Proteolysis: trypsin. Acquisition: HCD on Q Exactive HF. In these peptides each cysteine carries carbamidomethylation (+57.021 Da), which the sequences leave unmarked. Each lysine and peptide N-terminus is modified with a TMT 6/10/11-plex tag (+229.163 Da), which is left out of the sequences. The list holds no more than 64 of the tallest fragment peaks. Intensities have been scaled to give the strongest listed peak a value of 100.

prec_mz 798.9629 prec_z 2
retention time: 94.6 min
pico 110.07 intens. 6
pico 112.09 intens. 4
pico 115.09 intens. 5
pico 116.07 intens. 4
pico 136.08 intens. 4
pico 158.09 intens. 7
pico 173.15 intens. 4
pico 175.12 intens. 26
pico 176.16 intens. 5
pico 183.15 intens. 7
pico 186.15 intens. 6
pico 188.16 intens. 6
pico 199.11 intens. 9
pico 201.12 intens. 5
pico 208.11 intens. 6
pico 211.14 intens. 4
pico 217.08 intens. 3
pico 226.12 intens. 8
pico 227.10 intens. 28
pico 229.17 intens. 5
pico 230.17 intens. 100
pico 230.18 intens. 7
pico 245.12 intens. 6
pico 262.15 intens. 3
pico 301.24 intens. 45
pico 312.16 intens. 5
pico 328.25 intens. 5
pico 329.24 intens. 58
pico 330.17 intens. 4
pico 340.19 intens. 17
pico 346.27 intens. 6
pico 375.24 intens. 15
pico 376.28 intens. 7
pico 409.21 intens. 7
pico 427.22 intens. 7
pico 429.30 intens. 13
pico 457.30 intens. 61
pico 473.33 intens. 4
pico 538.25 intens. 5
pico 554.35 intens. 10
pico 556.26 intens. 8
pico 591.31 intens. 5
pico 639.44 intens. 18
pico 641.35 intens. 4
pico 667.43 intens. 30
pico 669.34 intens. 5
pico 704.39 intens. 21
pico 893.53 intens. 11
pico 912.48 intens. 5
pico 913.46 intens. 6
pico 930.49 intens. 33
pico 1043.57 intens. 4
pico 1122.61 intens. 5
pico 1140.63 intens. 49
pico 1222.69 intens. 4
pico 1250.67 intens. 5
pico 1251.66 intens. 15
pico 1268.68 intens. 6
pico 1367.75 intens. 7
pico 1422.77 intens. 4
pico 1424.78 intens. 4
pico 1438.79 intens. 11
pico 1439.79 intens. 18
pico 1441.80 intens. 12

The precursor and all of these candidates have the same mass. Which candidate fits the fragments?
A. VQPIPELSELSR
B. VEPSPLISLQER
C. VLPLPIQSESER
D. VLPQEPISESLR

Choice A (VQPIPELSELSR). Matched b and y ions by option: 15 for A, 3 for B, 3 for C and 10 for D.

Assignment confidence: very high, 99%
Fragment annotation: immonium R-NH3 at 112.09 | y(1)-NH3 at 158.09 | y(1) at 175.12 | int(PI-CO) at 183.15 | int(PE-CO) at 199.11 | int(LS) at 201.12 | int(PI) at 211.14 | int(SE) at 217.08 | int(QP) at 226.12 | int(PE) at 227.10 | intact tag at 230.17 | y(2)-NH3 at 245.12 | y(2) at 262.15 | a(1) at 301.24 | int(ELS-H2O) at 312.16 | b(1) at 329.24 | int(ELS) at 330.17 | int(IPE) at 340.19 | y(3) at 375.24 | int(PELS) at 427.22 | a(2) at 429.30 | b(2) at 457.30 | b(3) at 554.35 | int(PELSE) at 556.26 | y(5) at 591.31 | a(4) at 639.44 | b(4) at 667.43 | int(PELSEL) at 669.34 | y(6) at 704.39 | b(6) at 893.53 | y(8)-H2O at 912.48 | y(8)-NH3 at 913.46 | y(8) at 930.49 | y(9) at 1043.57 | y(10)-H2O at 1122.61 | y(10) at 1140.63 | b(9) at 1222.69 | y(11)-H2O at 1250.67 | y(11)-NH3 at 1251.66 | y(11) at 1268.68